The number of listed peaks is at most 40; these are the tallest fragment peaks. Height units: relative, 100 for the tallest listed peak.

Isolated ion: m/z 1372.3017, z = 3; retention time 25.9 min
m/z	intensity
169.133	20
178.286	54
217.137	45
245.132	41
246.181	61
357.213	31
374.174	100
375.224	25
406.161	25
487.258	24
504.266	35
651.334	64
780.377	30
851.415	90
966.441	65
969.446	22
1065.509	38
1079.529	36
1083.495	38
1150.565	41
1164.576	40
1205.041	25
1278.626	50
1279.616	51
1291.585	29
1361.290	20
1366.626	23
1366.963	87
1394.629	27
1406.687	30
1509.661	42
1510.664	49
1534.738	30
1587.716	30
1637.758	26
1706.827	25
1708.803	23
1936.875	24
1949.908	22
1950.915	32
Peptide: LMEIAQQQHAQQQTAGADASANNAKDDDVVDAEFEEVK (99%)
Modifications: none | Elemental formula: C170H268N50O67S | Bond coverage: 25 of 37 | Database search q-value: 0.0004 | Taxon: Escherichia coli | Observed mass: 4113.883 Da
Marked peaks:
246.181	y2
375.224	y3
504.266	y4
651.334	y5
780.377	y6
851.415	y7
966.441	y8
1065.509	y9
1164.576	y10
1279.616	y11
1394.629	y12
1509.661	y13
1637.758	y14
1708.803	y15
1936.875	y17
1083.495	y20(2+)
1205.041	y23(2+)
245.132	b2
374.174	b3
487.258	b4
1079.529	b9
1150.565	b10
1278.626	b11
1406.687	b12
1534.738	b13
1706.827	b15
1949.908	b18
357.213	y3-H2O
217.137	a2
1366.626	prec-NH3(3+)
406.161	internal EFE
1366.963	prec-NH3(3+) iso1
1510.664	y13 iso1
1950.915	b18 iso1

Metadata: The specimen is from Escherichia coli. Experimental condition: run type: fraction series; strain: K12; material: affinity pull-down eluate from cell lysate; genotype: SPA-tagged nusG; treatment: anti-FLAG pull-down, bait NusG; extract: sulfo-SDA crosslinked tryptic peptides, peptide size exclusion fraction; fraction: SEC fraction 06. Protease: trypsin. The spectra were recorded on Orbitrap Fusion Lumos.